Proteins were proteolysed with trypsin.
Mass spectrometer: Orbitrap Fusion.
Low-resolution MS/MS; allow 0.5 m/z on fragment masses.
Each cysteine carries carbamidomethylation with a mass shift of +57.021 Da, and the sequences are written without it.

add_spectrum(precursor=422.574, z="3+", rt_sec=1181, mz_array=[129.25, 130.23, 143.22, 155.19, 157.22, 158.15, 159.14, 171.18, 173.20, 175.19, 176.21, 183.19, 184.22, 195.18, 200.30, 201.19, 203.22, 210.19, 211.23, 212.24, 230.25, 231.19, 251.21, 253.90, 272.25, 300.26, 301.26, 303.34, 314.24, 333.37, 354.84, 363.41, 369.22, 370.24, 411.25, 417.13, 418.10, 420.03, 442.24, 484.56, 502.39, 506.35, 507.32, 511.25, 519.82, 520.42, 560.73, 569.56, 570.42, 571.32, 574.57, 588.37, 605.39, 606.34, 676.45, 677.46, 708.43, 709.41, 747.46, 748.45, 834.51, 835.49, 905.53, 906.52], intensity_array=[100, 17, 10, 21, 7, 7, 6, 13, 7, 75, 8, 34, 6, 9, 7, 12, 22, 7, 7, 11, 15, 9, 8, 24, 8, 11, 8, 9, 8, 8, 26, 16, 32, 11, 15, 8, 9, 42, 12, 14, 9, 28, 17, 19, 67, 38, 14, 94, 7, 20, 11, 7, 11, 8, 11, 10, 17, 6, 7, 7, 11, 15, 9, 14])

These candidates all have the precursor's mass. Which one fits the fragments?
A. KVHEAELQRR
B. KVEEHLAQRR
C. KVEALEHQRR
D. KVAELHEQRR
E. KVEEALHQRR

Choice D (KVAELHEQRR). For the b and y ions, the match counts are 5 for A, 4 for B, 6 for C, 8 for D and 6 for E.

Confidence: near certain
Peak labels:
175.19 y1+
200.30 a2+
210.19 b2-H2O+
211.23 b2-NH3+
230.25 y3++
314.24 y2-NH3+
363.41 y5++
420.03 y6++
442.24 y3-NH3+
484.56 y7++
519.82 y8++
569.56 y9++
571.32 y4-NH3+
588.37 y4+